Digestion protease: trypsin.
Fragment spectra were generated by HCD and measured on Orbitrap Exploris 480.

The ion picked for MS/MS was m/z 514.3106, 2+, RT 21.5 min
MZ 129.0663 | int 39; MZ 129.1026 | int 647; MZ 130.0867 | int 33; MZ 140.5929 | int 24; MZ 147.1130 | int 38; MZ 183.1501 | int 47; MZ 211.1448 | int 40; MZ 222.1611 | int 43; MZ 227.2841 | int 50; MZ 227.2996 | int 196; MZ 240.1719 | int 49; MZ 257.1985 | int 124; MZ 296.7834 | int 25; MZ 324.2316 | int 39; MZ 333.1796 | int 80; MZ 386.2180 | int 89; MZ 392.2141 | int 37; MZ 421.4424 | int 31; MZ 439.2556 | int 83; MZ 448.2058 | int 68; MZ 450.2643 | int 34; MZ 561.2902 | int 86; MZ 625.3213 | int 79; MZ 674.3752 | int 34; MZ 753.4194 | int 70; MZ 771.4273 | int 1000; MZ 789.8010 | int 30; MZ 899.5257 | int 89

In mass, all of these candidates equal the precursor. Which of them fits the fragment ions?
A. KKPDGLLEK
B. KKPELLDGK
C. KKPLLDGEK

C; KKPLLDGEK. Series b and y, matched ions: 7 for A, 7 for B and 10 for C.

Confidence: 99%
Ions assigned: y1-H2O (129.1026), y1-NH3 (130.0867), y1 (147.1130), internal PL-CO (183.1501), internal PL (211.1448), b2-NH3 (240.1719), b2 (257.1985), internal PLL (324.2316), y3 (333.1796), y7++ (386.2180), internal PLLD (439.2556), y4 (448.2058), y8++ (450.2643), y5 (561.2902), internal PLLDGE (625.3213), y6 (674.3752), y7-H2O (753.4194), y7 (771.4273), y8 (899.5257)